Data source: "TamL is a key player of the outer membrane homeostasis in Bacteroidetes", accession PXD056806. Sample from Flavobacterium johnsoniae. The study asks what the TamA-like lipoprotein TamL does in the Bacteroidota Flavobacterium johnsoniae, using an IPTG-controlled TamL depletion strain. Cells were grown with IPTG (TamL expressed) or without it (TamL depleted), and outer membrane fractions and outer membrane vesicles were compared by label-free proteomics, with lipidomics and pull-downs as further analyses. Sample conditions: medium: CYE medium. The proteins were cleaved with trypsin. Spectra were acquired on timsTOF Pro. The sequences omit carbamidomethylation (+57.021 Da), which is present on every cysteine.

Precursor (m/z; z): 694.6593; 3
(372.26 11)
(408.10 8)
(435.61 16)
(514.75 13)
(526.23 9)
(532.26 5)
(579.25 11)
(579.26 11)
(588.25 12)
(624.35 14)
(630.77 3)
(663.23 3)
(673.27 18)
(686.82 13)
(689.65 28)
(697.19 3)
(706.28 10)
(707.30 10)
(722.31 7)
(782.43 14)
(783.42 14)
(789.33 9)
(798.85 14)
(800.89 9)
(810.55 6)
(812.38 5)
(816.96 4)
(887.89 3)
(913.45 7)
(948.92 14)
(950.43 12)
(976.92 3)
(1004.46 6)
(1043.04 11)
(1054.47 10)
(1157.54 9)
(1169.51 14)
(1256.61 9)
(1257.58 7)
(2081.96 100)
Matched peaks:
- y3 +KPK, 372.26
- y5 +HD, 624.35
- y7 +SA, 782.43
- y8 +M, 913.45
- y9 2+ +N[Deamidated], 514.75
- y10 +E, 1157.54
- y10 2+, 579.26
- y11 +V, 1256.61
- y16 2+, 948.92
- b9, 1054.47
- b10 +N[Deamidated], 1169.51
- y14-H2O 2+, 800.89
- y17-NH3 2+, 1004.46
- b14-H2O 2+, 789.33
- precursor, 2081.96
- int(YNFT), 526.23
Best match: GKDYNFTVEN[Deamidated]MSAHDKPK
Estimated confidence: highly likely
Formula: C90H136N24O31S
Theoretical neutral mass: 2080.9524 Da
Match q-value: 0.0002
Protein match: Outermembrane protein (SAMN05444388_10461, A0A1M5M656)
Position in protein: 56-73
Residues whose order the peaks leave open: G1-K2, D3-T7, S12-A13, H14-D15, K16-K18